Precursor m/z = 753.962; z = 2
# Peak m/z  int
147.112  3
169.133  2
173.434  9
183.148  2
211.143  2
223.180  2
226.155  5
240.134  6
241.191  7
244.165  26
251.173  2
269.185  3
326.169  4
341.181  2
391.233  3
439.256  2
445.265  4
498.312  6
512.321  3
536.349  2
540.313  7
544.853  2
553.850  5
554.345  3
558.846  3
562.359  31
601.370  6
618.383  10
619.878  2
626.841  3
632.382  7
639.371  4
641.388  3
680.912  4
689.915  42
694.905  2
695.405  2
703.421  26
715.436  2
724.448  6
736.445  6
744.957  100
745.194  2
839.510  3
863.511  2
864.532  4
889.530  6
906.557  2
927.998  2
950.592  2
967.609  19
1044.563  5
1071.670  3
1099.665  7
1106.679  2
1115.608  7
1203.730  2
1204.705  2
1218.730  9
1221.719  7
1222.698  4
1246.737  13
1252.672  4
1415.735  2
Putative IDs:
1) (ac)-LIDRPIRPLFPK (confidence 0.70)
Neutral mass: 1505.909 Da
Peak assignments: 147.112 is y(1), 183.148 is internal PI-CO, 211.143 is internal PI, 226.155 is y(2)-H2O, 241.191 is a(2), 244.165 is y(2), 251.173 is b(2)-H2O, 269.185 is b(2), 391.233 is y(3), 445.265 is b(7)-NH3++, 512.321 is a(4), 540.313 is b(4), 553.850 is y(9)-NH3++, 558.846 is b(9)++, 562.359 is y(9)++, 601.370 is y(5), 619.878 is y(10)++, 632.382 is b(10)++, 680.912 is b(11)++, 724.448 is internal PIRPLF, 744.957 is p-H2O++, 889.530 is b(7)-NH3, 906.557 is b(7), 950.592 is y(8)-NH3, 967.609 is y(8), 1099.665 is b(9)-NH3, 1106.679 is y(9)-NH3, 1221.719 is y(10)-NH3, 1246.737 is b(10)-NH3

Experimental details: Sample from Clostridioides difficile 630. The digestion used trypsin. Setup: Orbitrap Fusion, HCD.